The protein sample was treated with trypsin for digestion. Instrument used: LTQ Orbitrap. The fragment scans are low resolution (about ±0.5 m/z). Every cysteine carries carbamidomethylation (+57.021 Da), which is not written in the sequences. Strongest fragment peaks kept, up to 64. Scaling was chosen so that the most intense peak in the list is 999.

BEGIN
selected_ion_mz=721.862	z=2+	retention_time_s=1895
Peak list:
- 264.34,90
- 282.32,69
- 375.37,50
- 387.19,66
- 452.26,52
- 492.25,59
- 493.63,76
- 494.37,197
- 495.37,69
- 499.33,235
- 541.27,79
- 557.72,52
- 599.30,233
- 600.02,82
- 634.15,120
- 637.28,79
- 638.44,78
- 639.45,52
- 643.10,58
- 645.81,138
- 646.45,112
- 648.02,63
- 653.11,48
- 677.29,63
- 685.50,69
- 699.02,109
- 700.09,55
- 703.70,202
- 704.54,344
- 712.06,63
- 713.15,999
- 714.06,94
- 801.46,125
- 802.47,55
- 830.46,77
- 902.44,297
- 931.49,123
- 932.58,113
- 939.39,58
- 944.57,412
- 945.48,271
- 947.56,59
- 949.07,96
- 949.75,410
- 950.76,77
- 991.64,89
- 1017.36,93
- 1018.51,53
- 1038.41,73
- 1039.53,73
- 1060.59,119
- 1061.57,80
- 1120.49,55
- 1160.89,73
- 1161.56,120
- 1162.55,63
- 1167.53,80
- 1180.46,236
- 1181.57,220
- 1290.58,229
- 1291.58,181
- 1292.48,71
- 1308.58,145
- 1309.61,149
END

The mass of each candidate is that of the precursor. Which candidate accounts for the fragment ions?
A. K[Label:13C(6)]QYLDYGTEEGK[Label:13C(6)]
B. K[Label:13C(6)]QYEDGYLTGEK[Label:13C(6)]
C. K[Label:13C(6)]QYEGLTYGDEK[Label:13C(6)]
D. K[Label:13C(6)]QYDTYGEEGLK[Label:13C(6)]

Option: D; peptide: K[Label:13C(6)]QYDTYGEEGLK[Label:13C(6)].

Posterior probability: 99%
Ions assigned: 452.26 (y4+); 541.27 (b4+); 645.81 (b11++ or y11-H2O++); 713.15 (p-H2O++); 801.46 (y7+); 802.47 (y7+ isotope); 902.44 (y8+); 1017.36 (y9+); 1018.51 (y9+ isotope); 1120.49 (b9+); 1180.46 (y10+); 1181.57 (y10+ isotope); 1290.58 (b11+); 1308.58 (y11+); 1309.61 (y11+ isotope)